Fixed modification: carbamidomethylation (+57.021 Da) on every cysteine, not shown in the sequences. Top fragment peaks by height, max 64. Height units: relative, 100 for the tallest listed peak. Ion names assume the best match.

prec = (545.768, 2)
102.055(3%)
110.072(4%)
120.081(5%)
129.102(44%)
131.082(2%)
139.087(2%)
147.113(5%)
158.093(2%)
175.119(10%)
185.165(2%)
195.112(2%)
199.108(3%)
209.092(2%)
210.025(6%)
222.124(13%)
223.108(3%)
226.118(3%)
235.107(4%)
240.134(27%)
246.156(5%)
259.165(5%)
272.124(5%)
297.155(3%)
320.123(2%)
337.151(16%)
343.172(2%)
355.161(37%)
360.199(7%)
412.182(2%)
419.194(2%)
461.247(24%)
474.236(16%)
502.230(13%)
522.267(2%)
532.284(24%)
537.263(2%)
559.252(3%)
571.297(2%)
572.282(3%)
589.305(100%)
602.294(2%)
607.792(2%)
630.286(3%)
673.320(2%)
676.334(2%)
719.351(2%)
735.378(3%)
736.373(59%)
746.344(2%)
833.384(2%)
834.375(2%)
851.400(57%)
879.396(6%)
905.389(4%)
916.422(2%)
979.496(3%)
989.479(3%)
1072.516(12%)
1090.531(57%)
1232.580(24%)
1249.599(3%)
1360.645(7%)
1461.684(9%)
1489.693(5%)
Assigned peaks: 120.081 imm. F, 158.093 y1-NH3, 175.119 y1, 222.124 b2-H2O, 223.108 b2-NH3, 240.134 b2, 246.156 y2, 320.123 int. DFG, 337.151 b3-H2O, 343.172 y3-NH3, 355.161 b3, 360.199 y3, 461.247 y4, 474.236 a4, 502.230 b4, 532.284 y5, 559.252 b5, 571.297 y6-H2O, 572.282 y6-NH3, 589.305 y6, 602.294 a6, 630.286 b6, 719.351 y7-NH3, 736.373 y7, 833.384 y8-H2O, 834.375 y8-NH3, 851.400 y8, 916.422 b9, 979.496 y9, 1090.531 precursor
Peptide matches:
#1 (-17.03)-QKDFGATNAR	0.99
PTMs: cyclisation to pyroglutamate on the N-terminus
Chemical formula: C46H71N15O16
Monoisotopic mass: 1089.5203 Da
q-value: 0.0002
From protein: Choice-of-anchor A domain-containing protein (ACA1_164810, L8GRM4)
Position in protein: 377-386
Protein's organism: Acanthamoeba castellanii
Order not fixed by the main ion series: none

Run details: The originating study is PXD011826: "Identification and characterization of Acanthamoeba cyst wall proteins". The sample material stems from Acanthamoeba castellanii str. Neff. Experimental condition: strain: Neff; material: purified mature cyst walls. Enzyme: trypsin.